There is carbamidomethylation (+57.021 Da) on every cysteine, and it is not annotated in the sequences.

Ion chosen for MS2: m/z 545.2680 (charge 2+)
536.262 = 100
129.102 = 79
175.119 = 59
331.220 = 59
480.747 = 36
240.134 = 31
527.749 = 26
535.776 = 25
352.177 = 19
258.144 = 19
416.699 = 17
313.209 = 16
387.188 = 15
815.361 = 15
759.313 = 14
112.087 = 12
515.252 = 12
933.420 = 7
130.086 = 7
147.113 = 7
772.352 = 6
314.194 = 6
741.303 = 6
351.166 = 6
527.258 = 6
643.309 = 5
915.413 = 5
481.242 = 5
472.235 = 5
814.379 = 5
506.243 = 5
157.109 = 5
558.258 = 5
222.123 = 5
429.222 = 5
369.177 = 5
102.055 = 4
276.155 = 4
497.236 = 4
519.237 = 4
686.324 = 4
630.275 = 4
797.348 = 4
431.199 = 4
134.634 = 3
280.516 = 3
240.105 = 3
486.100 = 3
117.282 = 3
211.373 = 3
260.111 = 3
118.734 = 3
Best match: EKEQEDRR
Certainty: 0.99
Modifications: none | Share of listed intensity explained: 68% | Backbone bonds with an ion: 6 of 7 | Source protein: Src substrate cortactin (CTTN, Q14247) | Observed mass: 1088.521 Da | Residues whose order the peaks leave open: E5-D6
Annotated peaks: 102.055 = a(1) | 112.087 = imm R-17 | 157.109 = y(1)-18 | 175.119 = y(1) | 240.134 = b(2)-18 | 258.144 = b(2) | 313.209 = y(2)-18 | 314.194 = y(2)-17 | 331.220 = y(2) | 352.177 = y(5)^2 | 369.177 = b(3)-18 | 387.188 = b(3) | 416.699 = y(6)^2 | 429.222 = y(3)-17 | 472.235 = y(7)-17^2 | 480.747 = y(7)^2 | 497.236 = b(4)-18 | 515.252 = b(4) | 536.262 = p-18^2 | 558.258 = y(4)-17 | 686.324 = y(5)-17 | 741.303 = b(6)-18 | 759.313 = b(6) | 814.379 = y(6)-18 | 815.361 = y(6)-17 | 915.413 = b(7)

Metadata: Organism(s): Homo sapiens. Conditions of this sample: run type: fraction series; material: kidney cortex biopsy, pooled; fraction: gel slice 10. Digestion protease: trypsin. MS used: Q Exactive HF.